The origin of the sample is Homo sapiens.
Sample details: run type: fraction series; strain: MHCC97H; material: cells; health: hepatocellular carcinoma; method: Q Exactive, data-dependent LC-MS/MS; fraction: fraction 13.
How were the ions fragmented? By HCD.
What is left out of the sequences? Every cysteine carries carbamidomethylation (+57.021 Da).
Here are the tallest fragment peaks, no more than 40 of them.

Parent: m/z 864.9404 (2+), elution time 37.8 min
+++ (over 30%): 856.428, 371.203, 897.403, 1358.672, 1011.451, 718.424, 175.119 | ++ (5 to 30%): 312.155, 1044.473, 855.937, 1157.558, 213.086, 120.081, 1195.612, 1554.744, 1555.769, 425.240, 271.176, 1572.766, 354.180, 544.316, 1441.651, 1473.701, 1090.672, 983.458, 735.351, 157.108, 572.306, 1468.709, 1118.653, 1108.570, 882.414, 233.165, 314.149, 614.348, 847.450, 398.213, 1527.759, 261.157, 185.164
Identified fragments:
- y1, 175.119
- y6, 718.424
- y10, 1108.570
- y11, 1195.612
- y12, 1358.672
- y13, 1473.701
- y14, 1572.766
- b3, 371.203
- b8, 882.414
- b9, 1011.451
- b14, 1554.744
- y1-H2O, 157.108
- y2-NH3, 271.176
- b3-NH3, 354.180
- a9, 983.458
- parent-H2O²⁺, 855.937
- parent-NH3²⁺, 856.428
- imm F, 120.081
ID: RVDYSGGFEPFSVLR
Confidence: 0.99
Precursor mass error: +1.8 ppm; Backbone bonds with an ion: 8 of 14; Protein match: Double-strand break repair protein MRE11 (MRE11, P49959); Protein's organism: Homo sapiens; Order taken from the database: G6-F8, P10-L14